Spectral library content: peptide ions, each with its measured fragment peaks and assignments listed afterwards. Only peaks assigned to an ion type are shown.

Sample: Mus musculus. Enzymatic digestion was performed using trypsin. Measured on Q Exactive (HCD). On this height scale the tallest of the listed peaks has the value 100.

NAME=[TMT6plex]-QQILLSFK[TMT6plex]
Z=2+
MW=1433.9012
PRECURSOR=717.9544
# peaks
101.071 / 8 = imm(Q)
120.081 / 10 = imm(F)
230.170 / 100 = whole tag
242.149 / 4 = QI internal
330.233 / 18 = a1
358.228 / 38 = b1
376.275 / 38 = y1
486.286 / 54 = b2
523.343 / 15 = y2
571.370 / 22 = a3
599.370 / 37 = b3
610.374 / 35 = y3
712.453 / 34 = b4
723.458 / 23 = y4
825.537 / 20 = b5
836.543 / 22 = y5
894.561 / 4 = b6-18
912.570 / 9 = b6
949.626 / 10 = y6
1041.629 / 3 = b7-18
END
How sure: 0.99